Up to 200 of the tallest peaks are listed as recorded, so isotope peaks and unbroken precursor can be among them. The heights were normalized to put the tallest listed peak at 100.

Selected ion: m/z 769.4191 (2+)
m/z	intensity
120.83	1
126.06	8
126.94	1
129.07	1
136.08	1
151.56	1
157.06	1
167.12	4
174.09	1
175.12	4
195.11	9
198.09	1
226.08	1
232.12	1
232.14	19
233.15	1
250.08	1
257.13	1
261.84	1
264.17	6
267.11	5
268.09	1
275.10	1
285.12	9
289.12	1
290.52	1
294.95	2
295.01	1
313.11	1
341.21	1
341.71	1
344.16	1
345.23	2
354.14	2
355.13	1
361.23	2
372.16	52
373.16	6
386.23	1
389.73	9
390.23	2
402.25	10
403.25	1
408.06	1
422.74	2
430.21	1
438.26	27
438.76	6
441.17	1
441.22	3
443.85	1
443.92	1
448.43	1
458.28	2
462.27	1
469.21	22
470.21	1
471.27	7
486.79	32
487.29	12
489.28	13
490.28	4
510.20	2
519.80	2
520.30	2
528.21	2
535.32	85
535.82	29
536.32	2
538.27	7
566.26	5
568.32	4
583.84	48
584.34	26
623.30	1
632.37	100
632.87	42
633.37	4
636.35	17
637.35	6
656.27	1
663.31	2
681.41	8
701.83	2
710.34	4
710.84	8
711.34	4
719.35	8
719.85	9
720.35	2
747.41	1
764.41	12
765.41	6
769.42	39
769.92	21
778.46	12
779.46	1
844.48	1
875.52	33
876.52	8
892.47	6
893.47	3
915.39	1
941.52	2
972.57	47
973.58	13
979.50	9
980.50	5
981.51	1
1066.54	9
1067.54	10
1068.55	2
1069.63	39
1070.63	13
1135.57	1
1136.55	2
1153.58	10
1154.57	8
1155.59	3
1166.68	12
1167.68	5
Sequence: (-17.03)-QYPPPPPPPPPSRK
Assignment confidence: confident, 99%
PTMs: cyclisation to pyroglutamate on the N-terminus; Monoisotopic mass: 1536.8089 Da; Explained intensity: 73%; Backbone bonds with an ion: 7 of 13; Protein match: Probable ATP-dependent RNA helicase DDX17 (DDX17, Q92841); Protein positions: 716-729; Species: Homo sapiens; Precursor neutral mass: 1536.824 Da
Marked peaks:
136.08,imm Y
167.12,PP-CO internal
195.11,PP internal
275.10,b2
344.16,a3
355.13,b3-NH3
372.16,b3
373.16,b3 isotope
389.73,y7^2
390.23,y7^2 isotope
438.26,y8^2
438.76,y8^2 isotope
441.22,a4
469.21,b4
470.21,b4 isotope
486.79,y9^2
487.29,y9^2 isotope
535.32,y10^2
535.82,y10^2 isotope
536.32,y10^2 2nd isotope
538.27,a5
566.26,b5
583.84,y11^2
584.34,y11^2 isotope
632.37,y12^2
632.87,y12^2 isotope
633.37,y12^2 2nd isotope
663.31,b6
681.41,y6
769.42,prec^2
769.92,prec^2 isotope
778.46,y7
779.46,y7 isotope
875.52,y8
876.52,y8 isotope
972.57,y9
973.58,y9 isotope
1069.63,y10
1070.63,y10 isotope
1166.68,y11
1167.68,y11 isotope

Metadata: Sample source (organism): Homo sapiens. Note that fragmentation was by HCD.